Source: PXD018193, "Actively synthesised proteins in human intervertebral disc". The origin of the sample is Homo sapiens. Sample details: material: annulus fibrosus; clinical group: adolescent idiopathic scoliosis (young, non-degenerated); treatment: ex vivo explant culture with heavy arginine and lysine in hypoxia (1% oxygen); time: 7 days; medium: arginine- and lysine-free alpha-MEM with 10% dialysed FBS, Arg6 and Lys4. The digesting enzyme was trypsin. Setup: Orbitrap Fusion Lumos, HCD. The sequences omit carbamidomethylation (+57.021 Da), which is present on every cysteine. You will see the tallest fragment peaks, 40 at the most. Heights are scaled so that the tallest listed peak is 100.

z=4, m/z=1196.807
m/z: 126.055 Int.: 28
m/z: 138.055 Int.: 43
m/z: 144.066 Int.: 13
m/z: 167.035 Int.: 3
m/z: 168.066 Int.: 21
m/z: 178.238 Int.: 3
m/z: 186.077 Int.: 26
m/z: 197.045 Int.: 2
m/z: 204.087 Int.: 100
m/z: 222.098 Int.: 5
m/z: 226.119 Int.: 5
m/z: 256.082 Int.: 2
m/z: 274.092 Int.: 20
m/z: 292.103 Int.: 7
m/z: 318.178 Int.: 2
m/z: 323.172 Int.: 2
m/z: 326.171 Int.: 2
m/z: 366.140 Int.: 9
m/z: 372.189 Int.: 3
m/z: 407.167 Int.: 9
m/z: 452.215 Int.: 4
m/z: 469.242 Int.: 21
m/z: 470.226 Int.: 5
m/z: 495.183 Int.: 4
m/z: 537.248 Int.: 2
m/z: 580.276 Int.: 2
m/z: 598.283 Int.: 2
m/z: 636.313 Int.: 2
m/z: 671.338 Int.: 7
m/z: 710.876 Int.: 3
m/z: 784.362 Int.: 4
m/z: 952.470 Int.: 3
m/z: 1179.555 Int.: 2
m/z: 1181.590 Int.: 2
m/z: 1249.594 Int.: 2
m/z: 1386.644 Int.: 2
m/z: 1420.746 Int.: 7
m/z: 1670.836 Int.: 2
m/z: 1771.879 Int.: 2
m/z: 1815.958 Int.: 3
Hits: no reliable match
Measured neutral mass: 4783.199 Da